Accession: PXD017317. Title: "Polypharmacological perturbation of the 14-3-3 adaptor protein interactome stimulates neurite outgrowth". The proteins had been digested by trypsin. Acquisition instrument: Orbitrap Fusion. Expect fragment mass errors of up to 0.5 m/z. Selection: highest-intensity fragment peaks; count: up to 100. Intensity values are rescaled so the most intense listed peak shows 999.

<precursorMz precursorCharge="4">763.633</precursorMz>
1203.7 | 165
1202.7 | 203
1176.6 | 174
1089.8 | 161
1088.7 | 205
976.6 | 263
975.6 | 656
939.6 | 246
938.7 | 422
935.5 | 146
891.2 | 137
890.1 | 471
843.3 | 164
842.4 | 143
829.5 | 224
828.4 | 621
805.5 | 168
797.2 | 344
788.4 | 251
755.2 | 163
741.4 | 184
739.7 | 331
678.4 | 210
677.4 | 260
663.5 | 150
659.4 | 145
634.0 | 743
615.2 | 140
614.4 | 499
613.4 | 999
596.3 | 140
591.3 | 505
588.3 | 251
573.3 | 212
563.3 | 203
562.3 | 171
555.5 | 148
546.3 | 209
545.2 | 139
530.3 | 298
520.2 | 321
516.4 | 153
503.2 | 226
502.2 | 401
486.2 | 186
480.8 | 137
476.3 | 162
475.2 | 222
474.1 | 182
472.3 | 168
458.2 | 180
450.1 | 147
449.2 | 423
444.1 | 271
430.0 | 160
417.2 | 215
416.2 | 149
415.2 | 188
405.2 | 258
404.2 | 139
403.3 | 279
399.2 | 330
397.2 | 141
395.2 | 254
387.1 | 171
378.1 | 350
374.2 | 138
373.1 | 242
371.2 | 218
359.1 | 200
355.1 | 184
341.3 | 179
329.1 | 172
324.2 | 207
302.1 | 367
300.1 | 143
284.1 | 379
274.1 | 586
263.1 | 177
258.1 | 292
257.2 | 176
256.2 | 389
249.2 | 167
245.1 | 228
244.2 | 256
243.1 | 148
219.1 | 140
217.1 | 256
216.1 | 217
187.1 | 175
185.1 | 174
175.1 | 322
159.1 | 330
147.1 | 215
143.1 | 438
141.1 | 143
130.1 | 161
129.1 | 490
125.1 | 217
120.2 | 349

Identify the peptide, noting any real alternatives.
KKNPFEESSEPWDSSTNLFSKPIEVR
Confidence in the match: 99%
Also possible: nothing close

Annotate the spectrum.
* 175.1 = y1 +R
* 274.1 = y2 +V
* 403.3 = y3 +E
* 516.4 = y4 +I
* 613.4 = y5 +P
* 741.4 = y6 +K
* 828.4 = y7 +S
* 975.6 = y8 +F
* 1088.7 = y9 +L
* 1202.7 = y10 +N
* 739.7 = y13++ +SST
* 797.2 = y14++ +D
* 890.1 = y15++ +W
* 938.7 = y16++ +P
* 129.1 = b2++ +KK
* 480.8 = b8++
* 1176.6 = b10 +SE
* 256.2 = y2-H2O
* 596.3 = y5-NH3
* 371.2 = b3 or y6++
* 120.2 = imm(F)
* 159.1 = imm(W)
* 614.4 = y5 iso1
* 829.5 = y7 iso1
* 976.6 = y8 iso1
* 1089.8 = y9 iso1
* 1203.7 = y10 iso1

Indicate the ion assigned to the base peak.
For m/z 613.4, the assignment is y5: the last 5 residues (PIEVR), charge 1+.

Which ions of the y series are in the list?
y1, y2, y3, y4, y5, y6, y7, y8, y9, y10, y13, y14, y15 and y16.